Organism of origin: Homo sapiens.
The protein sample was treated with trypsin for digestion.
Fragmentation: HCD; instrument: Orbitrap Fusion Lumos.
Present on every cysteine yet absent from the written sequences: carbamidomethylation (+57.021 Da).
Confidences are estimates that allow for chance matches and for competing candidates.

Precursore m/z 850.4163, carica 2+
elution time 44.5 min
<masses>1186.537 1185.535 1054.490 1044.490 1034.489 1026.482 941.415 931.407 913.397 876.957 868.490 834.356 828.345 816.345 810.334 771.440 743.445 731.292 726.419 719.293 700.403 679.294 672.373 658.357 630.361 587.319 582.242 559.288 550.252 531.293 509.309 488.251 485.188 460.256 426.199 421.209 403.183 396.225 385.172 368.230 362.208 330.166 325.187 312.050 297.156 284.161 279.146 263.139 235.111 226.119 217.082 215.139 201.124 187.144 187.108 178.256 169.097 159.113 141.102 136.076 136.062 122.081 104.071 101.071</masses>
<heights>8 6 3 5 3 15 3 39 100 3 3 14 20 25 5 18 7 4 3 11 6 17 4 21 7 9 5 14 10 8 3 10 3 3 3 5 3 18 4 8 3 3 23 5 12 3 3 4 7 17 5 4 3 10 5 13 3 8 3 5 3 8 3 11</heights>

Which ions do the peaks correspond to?
169.097: b2
297.156: b3
396.225: b4
559.288: b5
658.357: b6
771.440: b7
868.490: b8
279.146: b3-18
141.102: a2
368.230: a4
531.293: a5
630.361: a6
743.445: a7
101.071: imm. Q
136.076: imm. Y

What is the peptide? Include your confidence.
* APQVYVLPPPEEEMT - 99%